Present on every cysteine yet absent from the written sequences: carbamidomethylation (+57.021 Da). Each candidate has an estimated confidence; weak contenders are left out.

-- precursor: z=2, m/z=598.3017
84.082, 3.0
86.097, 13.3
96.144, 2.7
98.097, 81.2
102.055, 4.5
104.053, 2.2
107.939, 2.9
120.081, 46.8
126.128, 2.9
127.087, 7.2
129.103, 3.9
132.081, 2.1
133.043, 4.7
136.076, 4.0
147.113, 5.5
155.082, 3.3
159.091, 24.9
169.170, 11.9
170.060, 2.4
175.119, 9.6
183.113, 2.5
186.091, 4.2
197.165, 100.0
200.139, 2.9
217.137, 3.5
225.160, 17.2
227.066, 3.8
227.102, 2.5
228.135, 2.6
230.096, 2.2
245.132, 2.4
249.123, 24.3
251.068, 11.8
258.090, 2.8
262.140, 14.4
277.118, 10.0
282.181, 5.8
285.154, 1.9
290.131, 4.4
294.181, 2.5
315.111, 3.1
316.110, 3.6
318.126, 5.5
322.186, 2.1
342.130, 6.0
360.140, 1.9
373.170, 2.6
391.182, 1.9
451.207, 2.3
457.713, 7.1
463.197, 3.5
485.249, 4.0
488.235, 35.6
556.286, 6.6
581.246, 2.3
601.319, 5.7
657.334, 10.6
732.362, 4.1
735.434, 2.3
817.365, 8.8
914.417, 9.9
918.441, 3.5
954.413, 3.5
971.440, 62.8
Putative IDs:
1. (+26)-VVGPCTAYFR - 80%
Fragment ions:
a1: 98.097
imm. F: 120.081
int GP-CO: 127.087
imm. C(cam): 133.043
imm. Y: 136.076
int GP: 155.082
y1: 175.119
a2: 197.165
b2: 225.160
int PC-CO: 230.096
int PC: 258.090
b3: 282.181
int GPC: 315.111
y2: 322.186
y7^2: 457.713
y3: 485.249
y4: 556.286
y5: 657.334
y6: 817.365
y7: 914.417
y8-NH3: 954.413
y8: 971.440

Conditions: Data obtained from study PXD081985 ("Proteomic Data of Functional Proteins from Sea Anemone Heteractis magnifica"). Proteins of the sea anemone Heteractis magnifica tentacle and column were profiled by integrating transcriptome and shotgun proteomics to catalogue venom and functional protein families. This deposit holds tissue proteome runs; the tissues were compared descriptively. Sample conditions: organism: Heteractis magnifica; material: tentacle tissue. Digest: trypsin. The instrument was Q Exactive, and the fragmentation method was HCD.